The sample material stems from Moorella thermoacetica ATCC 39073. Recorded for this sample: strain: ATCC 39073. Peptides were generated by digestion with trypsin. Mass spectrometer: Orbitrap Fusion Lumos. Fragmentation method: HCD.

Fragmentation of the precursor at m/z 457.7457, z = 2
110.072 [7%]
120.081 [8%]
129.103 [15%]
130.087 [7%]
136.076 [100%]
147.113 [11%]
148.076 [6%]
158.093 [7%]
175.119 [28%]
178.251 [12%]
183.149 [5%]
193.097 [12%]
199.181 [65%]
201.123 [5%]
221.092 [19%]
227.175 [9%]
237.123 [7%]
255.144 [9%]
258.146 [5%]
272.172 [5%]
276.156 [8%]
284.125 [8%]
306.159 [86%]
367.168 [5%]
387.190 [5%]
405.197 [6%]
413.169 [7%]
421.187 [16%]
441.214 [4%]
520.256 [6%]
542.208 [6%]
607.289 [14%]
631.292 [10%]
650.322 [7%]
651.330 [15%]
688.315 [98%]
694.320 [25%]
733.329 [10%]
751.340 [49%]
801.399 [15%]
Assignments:
y1 +K 147.113
y2 +E 276.156
y3 +E 405.197
y5 +PE 631.292
y6 +G 688.315
y7 +I 801.399
b2 +LI 227.175
y1-H2O 129.103
y1-NH3 130.087
y2-H2O 258.146
y3-H2O 387.190
a2 199.181
GPE internal 284.125
GPEE internal 413.169
Match: LIGPEEEK (0.50); else IIGPEEEK (0.50)